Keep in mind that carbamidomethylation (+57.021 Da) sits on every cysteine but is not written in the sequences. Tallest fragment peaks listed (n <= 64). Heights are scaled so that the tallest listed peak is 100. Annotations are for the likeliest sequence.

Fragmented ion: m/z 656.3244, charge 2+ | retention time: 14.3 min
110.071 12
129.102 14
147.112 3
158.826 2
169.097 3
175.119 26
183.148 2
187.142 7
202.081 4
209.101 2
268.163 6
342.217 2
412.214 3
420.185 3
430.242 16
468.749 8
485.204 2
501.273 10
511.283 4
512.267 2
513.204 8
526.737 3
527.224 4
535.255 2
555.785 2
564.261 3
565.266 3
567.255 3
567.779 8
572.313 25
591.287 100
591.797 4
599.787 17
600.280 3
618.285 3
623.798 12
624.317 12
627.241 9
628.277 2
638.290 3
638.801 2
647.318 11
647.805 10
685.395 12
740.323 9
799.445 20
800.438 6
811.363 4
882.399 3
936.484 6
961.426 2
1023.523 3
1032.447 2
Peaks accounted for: y1 +R 175.119; y4 +PTG 430.242; y5 +A 501.273; y6 +A 572.313; y7 +I 685.395; y8 +N 799.445; y9 +H 936.484; y9^2+ 468.749; y10 +S 1023.523; y10^2+ 512.267; y11^2+ +S 555.785; b2 +SN 202.081; b5 +SSH 513.204; b6 +N 627.241; b7 +I 740.323; b8 +A 811.363; b9 +A 882.399; b10-H2O 961.426; a5 485.204; parent-H2O^2+ 647.318; parent-NH3^2+ 647.805; internal-AP 169.097; imm H 110.071
Matches:
#1 SNSSHNIAAPTGR (firm, 99%)
Modified residues: none
Monoisotopic mass: 1310.6327 Da
Error: +1.2 ppm
Intensity explained: 46%
Backbone bonds with an ion: 9 of 12
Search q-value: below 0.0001
Stretches of unproven order: S1-N2, P10-G12

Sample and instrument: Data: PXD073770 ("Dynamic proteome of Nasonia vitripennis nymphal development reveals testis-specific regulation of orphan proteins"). Species of origin: Nasonia vitripennis. Protease for the digest: trypsin. Which instrument? Q Exactive HF.